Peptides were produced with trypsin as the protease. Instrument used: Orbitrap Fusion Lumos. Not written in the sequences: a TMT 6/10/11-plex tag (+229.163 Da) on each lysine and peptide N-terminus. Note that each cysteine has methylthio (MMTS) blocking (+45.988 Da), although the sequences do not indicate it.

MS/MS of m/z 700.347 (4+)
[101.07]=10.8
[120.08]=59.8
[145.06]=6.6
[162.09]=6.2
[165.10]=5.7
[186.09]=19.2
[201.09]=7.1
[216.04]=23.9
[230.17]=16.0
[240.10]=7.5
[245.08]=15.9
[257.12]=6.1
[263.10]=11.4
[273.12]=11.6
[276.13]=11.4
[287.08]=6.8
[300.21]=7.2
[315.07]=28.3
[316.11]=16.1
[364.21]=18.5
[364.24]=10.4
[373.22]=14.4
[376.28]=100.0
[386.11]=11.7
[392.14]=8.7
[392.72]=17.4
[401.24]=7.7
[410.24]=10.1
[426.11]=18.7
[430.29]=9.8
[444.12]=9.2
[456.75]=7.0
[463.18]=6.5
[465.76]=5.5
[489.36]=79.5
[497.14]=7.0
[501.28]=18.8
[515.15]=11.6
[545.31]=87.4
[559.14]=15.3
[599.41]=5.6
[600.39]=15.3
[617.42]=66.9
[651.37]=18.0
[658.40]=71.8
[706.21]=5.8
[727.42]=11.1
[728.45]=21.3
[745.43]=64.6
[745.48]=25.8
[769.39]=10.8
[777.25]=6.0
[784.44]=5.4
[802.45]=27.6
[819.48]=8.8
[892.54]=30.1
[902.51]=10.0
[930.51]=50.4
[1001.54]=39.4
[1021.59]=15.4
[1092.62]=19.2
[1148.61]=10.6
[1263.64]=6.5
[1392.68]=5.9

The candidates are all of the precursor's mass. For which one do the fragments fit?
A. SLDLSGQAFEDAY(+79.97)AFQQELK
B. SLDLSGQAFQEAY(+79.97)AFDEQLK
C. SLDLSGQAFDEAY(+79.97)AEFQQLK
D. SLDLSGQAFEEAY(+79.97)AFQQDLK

Answer: C
b and y ions matched in the spectrum: 13 for A, 11 for B, 17 for C and 11 for D.

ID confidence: very strong
Matched peaks:
- imm(Q), 101.07
- imm(F), 120.08
- internal SG, 145.06
- internal GQ, 186.09
- internal EA, 201.09
- imm(Y(ph)), 216.04
- tag ion, 230.17
- internal DE, 245.08
- internal QQ, 257.12
- internal FD, 263.10
- internal SGQ, 273.12
- internal FQ, 276.13
- internal AY(+79.97)-28, 287.08
- internal AY(+79.97), 315.07
- internal DEA, 316.11
- y1, 376.28
- internal AY(+79.97)A, 386.11
- internal FDE, 392.14
- internal EAY(+79.97)-18, 426.11
- b2, 430.29
- internal EAY(+79.97), 444.12
- internal AFDE, 463.18
- y2, 489.36
- internal EAY(+79.97)A, 515.15
- b3, 545.31
- internal DEAY(+79.97), 559.14
- y3-18, 599.41
- y3-17, 600.39
- y3, 617.42
- b4, 658.40
- b5-18, 727.42
- y4-17, 728.45
- b5, 745.43
- y4, 745.48
- b6-18, 784.44
- b6, 802.45
- y5, 892.54
- a7, 902.51
- b7, 930.51
- b8, 1001.54
- y6, 1021.59
- y7, 1092.62
- b9, 1148.61
- b10, 1263.64
- b11, 1392.68